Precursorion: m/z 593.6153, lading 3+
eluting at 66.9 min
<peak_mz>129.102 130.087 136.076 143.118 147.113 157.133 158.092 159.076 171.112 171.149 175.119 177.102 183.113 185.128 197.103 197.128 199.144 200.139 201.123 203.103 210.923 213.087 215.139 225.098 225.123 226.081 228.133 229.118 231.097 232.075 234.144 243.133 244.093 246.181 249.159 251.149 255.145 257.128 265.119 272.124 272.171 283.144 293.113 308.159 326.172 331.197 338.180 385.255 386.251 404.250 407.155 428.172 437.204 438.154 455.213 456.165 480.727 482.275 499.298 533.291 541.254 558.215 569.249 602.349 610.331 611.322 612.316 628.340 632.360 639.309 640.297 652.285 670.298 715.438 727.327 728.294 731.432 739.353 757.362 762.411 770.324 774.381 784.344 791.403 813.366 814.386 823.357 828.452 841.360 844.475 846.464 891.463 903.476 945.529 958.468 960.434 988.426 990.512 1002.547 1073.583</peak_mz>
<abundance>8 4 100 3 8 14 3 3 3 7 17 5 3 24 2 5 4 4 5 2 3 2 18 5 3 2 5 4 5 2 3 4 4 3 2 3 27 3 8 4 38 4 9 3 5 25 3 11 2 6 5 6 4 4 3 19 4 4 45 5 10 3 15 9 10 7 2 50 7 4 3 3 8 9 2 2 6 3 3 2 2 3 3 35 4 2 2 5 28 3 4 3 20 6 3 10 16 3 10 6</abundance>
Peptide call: AC[Carbamidomethyl]SHITGGGFYENIPR
Confidence: firm, 99%
Alternatives: none found
Modifications: carbamidomethylation on C2
Molecular formula: C77H115N23O24S
Theoretical neutral mass: 1777.8206 Da
Precursor error: +1.9 ppm
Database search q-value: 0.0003
Precursor neutral mass: 1777.824 Da
Order not shown by the fragments: A1-C2, S3-H4
Explained peaks:
136.076	immonium Y
158.092	y1-NH3
159.076	internal TG
175.119	y1
197.103	internal SH-CO
197.128	internal IT-H2O
200.139	internal NI-CO
215.139	internal IT
225.098	internal SH
226.081	internal EN-H2O
228.133	internal NI
232.075	b2
244.093	internal EN
251.149	internal HI
255.145	y2-NH3
265.119	internal YE-CO
272.171	y2
293.113	internal YE
338.180	internal SHI
385.255	y3
407.155	internal YEN
428.172	a4
438.154	b4-H2O
456.165	b4
482.275	y4-NH3
499.298	y4
541.254	a5
569.249	b5
610.331	y5-H2O
628.340	y5
652.285	b6-H2O
670.298	b6
774.381	y14++
784.344	b8
791.403	y6
813.366	a9
823.357	b9-H2O
841.360	b9
960.434	a10
988.426	b10

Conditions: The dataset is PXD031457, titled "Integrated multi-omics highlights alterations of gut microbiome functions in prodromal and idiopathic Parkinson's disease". Conditions of this sample: organism: human gut metagenome; material: feces. Digest: trypsin. Measured on Q Exactive HF.